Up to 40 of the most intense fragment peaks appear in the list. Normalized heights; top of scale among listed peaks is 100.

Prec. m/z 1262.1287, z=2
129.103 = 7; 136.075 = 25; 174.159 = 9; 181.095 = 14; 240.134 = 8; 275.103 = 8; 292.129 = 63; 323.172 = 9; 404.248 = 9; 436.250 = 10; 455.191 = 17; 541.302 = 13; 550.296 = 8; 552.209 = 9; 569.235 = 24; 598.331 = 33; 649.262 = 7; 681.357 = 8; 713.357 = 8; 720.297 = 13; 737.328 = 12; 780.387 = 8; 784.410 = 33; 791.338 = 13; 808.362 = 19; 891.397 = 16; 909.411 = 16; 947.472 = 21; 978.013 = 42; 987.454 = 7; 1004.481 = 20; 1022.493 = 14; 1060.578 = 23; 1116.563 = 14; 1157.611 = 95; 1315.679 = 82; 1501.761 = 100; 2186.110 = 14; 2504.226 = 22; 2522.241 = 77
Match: YQYNPAATIWGTPLYWGHAVSK 99%
PTMs: none
Calculated monoisotopic mass: 2522.2383 Da
Share of listed intensity explained: 76%
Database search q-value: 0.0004
Measured neutral mass: 2522.243 Da
Order not shown by the fragments: Y1-Q2, P5-A6, G11-T12, P13-L14, G17-H18, A19-K22
Fragment assignments: y13 1501.761, y10 1157.611, y12 1315.679, b2 292.129, y18(2+) 978.013, y7 784.410, y6 598.331, imm(Y) 136.075, b4 569.235, y8 947.472, b9-H2O 1004.481, b7 808.362, b3 455.191, b8 909.411, b8-H2O 891.397, b9 1022.493, y20(2+) 1116.563, b6-NH3 720.297, b7-NH3 791.338, b6 737.328, y4 404.248, b4-NH3 552.209, b2-NH3 275.103, PAA internal 240.134, y1-H2O 129.103, b5-NH3 649.262

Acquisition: Protease used: trypsin.